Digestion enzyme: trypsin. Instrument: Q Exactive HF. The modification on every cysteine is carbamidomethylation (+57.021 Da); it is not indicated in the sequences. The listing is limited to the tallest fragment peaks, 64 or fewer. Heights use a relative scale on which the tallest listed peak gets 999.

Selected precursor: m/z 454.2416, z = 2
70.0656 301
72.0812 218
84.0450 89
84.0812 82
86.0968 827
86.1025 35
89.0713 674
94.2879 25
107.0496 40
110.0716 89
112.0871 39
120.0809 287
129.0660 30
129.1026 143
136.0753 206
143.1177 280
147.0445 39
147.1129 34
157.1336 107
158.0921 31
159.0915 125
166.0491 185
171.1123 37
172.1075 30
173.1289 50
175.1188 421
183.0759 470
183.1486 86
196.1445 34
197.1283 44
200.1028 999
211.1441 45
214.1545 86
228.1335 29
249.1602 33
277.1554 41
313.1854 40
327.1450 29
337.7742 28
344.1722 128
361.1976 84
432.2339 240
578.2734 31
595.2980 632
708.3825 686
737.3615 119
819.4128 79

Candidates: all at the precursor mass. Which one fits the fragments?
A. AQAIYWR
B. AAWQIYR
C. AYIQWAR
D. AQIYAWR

Candidate D. Matched b and y ions stand at 4 for A, 1 for B, 2 for C and 7 for D.

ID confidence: 99%
Assignments:
mz,ion
200.1028,b2
86.0968,imm. L/I
708.3825,y5
595.2980,y4
183.0759,b2-NH3
175.1188,y1
432.2339,y3
136.0753,imm. Y
344.1722,y2-NH3
159.0915,imm. W
84.0450,imm. Q-NH3
361.1976,y2
819.4128,y6-NH3
277.1554,internal IY
313.1854,b3
112.0871,imm. R-NH3
249.1602,internal IY-CO
578.2734,y4-NH3
158.0921,y1-NH3
172.1075,a2